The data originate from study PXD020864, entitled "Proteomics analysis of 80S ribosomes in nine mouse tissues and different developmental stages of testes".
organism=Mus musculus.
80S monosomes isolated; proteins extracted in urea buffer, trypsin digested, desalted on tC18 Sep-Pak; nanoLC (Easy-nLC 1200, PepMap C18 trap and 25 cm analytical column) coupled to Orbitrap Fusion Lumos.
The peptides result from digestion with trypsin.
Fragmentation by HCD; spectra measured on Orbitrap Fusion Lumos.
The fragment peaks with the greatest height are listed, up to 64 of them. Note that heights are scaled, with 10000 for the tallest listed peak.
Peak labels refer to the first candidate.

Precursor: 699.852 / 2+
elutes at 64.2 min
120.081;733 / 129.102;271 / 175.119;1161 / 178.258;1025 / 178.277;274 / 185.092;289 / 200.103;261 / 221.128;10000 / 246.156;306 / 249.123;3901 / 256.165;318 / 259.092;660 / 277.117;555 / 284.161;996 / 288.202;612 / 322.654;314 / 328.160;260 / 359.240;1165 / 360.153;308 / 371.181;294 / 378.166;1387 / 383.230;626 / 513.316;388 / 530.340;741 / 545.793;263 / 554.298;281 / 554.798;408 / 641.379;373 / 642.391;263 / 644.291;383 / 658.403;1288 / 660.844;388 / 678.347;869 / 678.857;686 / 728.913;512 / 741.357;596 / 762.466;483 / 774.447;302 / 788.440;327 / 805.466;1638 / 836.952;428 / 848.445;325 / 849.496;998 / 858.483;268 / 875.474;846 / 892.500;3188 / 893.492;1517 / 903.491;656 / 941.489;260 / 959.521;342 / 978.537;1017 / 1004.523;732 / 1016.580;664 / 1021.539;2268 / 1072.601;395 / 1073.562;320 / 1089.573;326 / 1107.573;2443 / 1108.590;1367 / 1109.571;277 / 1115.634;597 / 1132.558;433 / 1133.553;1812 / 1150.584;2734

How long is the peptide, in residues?
Length: 11 residues.

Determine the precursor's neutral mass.
By the relation M = (m/z − 1.00728) × 2, M is 1397.689 Da.

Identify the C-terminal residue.
Residue: arginine (R).

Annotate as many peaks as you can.
175.119 = y_1, 288.202 = y_2, 359.240 = y_3, 530.340 = y_4, 658.403 = y_5, 805.466 = y_6, 892.500 = y_7, 1021.539 = y_8, 1150.584 = y_9, 249.123 = b_2, 378.166 = b_3, 513.316 = y_4-NH3, 788.440 = y_6-NH3, 875.474 = y_7-NH3, 1004.523 = y_8-NH3, 1133.553 = y_9-NH3, 360.153 = b_3-H2O, 221.128 = a_2, 259.092 = int. EE, 277.117 = int. FE, 120.081 = imm(F)

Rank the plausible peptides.
TFEESFQK[Carbamyl]ALR
Probability: 90%
Other possibilities: n/a

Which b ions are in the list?
b2 and b3.

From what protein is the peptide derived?
Carbamoyl-phosphate synthase [ammonia], mitochondrial (Cps1, Q8C196), residues 804 to 814.